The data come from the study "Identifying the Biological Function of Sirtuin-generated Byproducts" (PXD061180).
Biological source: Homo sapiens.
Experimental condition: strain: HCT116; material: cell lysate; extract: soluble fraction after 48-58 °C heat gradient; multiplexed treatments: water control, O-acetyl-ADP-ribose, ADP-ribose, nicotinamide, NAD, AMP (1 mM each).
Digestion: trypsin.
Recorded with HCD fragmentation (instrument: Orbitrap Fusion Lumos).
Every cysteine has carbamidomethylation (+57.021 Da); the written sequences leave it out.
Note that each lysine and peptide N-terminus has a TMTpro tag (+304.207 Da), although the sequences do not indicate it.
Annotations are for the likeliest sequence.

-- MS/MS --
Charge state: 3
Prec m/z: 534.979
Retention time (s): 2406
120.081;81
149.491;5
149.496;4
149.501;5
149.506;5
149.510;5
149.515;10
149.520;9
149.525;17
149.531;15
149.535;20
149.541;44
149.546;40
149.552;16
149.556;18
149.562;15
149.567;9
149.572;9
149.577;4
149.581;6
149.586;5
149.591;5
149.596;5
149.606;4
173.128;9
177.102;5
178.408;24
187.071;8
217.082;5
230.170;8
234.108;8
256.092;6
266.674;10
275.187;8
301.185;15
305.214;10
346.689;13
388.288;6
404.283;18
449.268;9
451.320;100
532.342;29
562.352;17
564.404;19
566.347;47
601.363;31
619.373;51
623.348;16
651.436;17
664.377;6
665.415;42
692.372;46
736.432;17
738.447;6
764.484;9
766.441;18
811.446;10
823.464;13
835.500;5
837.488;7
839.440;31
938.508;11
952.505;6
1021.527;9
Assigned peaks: y1 = 451.320, y2 = 564.404, y3 = 651.436, b2 = 449.268, b3 = 562.352, b4 = 619.373, b5 = 766.441, b6 = 823.464, b7 = 952.505, b4-H2O = 601.363, b8-H2O = 1021.527, a5 = 738.447, F immonium = 120.081, whole tag = 305.214
Peptide: SGIGFGESLK - 0.90
Mods: only the fixed ones | Calculated monoisotopic mass: 1601.9274 Da | Cleavages seen: 8 of 9 | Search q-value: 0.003 | Organism: Homo sapiens | Observed mass: 1601.915 Da | Order taken from the database: S1-G2
Likely also present: VQCFVVDK, 3+, precursor 534.98. Ions: b2 = 532.342, y2 = 566.347, y3 = 665.415, b3 = 692.372, y4 = 764.484, b4 = 839.440, b5 = 938.508